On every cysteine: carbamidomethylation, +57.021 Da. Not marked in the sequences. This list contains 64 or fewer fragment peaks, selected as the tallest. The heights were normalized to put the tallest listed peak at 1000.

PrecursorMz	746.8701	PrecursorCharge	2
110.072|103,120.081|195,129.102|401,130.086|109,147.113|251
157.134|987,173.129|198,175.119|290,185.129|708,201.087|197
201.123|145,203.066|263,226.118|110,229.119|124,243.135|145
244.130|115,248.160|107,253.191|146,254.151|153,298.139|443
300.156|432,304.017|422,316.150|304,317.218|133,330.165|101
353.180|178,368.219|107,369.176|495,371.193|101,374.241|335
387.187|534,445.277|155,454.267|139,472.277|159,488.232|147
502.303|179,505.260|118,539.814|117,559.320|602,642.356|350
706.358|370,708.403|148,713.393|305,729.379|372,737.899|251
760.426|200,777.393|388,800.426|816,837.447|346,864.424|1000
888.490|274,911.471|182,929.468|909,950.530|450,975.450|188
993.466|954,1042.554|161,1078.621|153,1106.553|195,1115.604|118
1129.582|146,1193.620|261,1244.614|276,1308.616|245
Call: ALDSLESAM[+15.9949]GGAGGIK (99%)
Mods: oxidation on M9
Elemental formula: C61H105N17O24S
Explained intensity: 71%
Cleavages seen: 13 of 15
Measured neutral mass: 1491.726 Da
Ion assignments: y(1) at 147.113; y(3) at 317.218; y(4) at 374.241; y(5) at 445.277; y(6) at 502.303; y(7) at 559.320; y(8) at 706.358; y(9) at 777.393; y(10) at 864.424; y(11) at 993.466; y(12) at 1106.553; y(14) at 1308.616; b(2) at 185.129; b(3) at 300.156; b(4) at 387.187; y(1)-18 at 129.102; y(1)-17 at 130.086; y(8)-64 at 642.356; y(9)-64 at 713.393; y(10)-64 at 800.426; y(11)-64 at 929.468; y(11)-18 at 975.450; y(11)-18^2 at 488.232; y(12)-64 at 1042.554; y(13)-64 at 1129.582; y(14)-64 at 1244.614; b(4)-18 at 369.176; a(2) at 157.134; int(SL-28) at 173.129; int(SL) at 201.123; int(DS) at 203.066; int(LD) at 229.119; int(LE) at 243.135; int(LDS-18) at 298.139; int(LDS) at 316.150; int(SLE) at 330.165

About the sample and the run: The sample comes from Helicobacter cinaedi CCUG 18818 = ATCC BAA-847. The sample: strain: ATCC BAA-847. Cleavage enzyme: trypsin. For these measurements the instrument was Q Exactive HF.